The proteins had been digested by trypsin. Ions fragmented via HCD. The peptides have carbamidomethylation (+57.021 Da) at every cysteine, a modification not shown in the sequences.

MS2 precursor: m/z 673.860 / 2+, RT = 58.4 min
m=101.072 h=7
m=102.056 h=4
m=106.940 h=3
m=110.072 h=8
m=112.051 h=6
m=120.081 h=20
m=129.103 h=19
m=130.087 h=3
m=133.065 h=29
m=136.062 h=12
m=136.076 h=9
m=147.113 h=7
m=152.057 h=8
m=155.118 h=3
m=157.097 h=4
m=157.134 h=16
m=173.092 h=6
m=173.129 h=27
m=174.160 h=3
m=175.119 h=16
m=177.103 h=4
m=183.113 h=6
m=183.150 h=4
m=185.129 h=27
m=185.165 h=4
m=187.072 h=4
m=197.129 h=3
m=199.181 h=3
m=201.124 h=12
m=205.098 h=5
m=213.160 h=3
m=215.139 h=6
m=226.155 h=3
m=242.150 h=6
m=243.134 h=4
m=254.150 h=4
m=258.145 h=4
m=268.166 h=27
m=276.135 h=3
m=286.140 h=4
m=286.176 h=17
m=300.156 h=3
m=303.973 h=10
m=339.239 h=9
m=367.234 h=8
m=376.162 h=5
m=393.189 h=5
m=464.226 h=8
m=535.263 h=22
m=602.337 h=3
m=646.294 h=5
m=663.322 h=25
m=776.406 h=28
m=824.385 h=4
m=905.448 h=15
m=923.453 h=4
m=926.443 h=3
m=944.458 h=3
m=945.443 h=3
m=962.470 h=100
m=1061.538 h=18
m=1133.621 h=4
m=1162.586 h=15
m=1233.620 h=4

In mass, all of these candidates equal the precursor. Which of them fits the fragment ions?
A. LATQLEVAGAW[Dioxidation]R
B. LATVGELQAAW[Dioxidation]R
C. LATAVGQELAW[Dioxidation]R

Answer B: LATVGELQAAW[Dioxidation]R. b and y ions that find a matching peak: 8 for A, 13 for B and 8 for C.

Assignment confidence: 0.90
Peak annotations: 101.072 (imm. Q); 102.056 (imm. E); 129.103 (int(VG-CO)); 157.097 (int(VG)); 157.134 (a2); 173.092 (int(AT)); 173.129 (int(TV-CO)); 175.119 (y1); 183.113 (int(TV-H2O)); 185.129 (b2); 187.072 (int(GE)); 201.124 (int(TV)); 215.139 (int(EL-CO)); 242.150 (int(LQ)); 243.134 (int(EL)); 258.145 (int(TVG)); 268.166 (b3-H2O); 286.140 (int(VGE)); 286.176 (b3); 300.156 (int(GEL)); 367.234 (b4-H2O); 376.162 (y2-NH3); 393.189 (y2); 464.226 (y3); 535.263 (y4); 646.294 (y5-NH3); 663.322 (y5); 776.406 (y6); 905.448 (y7); 944.458 (y8-H2O); 945.443 (y8-NH3); 962.470 (y8); 1061.538 (y9); 1162.586 (y10); 1233.620 (y11)